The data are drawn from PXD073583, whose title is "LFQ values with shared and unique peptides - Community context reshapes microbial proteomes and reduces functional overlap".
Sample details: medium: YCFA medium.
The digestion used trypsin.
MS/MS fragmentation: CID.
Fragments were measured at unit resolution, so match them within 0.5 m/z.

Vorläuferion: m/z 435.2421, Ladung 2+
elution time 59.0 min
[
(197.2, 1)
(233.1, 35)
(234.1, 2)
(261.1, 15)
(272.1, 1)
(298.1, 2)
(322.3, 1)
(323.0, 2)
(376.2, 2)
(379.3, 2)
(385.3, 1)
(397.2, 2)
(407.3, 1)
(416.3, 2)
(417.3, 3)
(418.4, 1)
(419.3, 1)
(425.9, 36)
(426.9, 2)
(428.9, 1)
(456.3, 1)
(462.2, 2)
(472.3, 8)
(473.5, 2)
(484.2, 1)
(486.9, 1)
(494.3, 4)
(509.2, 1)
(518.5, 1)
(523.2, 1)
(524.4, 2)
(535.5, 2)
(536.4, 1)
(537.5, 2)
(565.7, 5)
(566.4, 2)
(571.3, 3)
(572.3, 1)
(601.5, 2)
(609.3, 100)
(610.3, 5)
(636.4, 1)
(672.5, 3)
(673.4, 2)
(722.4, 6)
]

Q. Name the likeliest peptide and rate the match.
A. FIDFLSK, probability 95%

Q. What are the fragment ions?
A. 233.1 = a2, 234.1 = y2, 261.1 = b2, 376.2 = b3, 425.9 = parent-H2O(2+), 494.3 = y4, 609.3 = y5, 610.3 = y5 iso1, 722.4 = y6

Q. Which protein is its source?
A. 4-alpha-glucanotransferase (SAMN02745229_03853, A0A1M6F4T1, Butyrivibrio fibrisolvens), residues 36 to 42.

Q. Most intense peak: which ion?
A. m/z 609.3 is y5: the last 5 residues (DFLSK), charge 1+.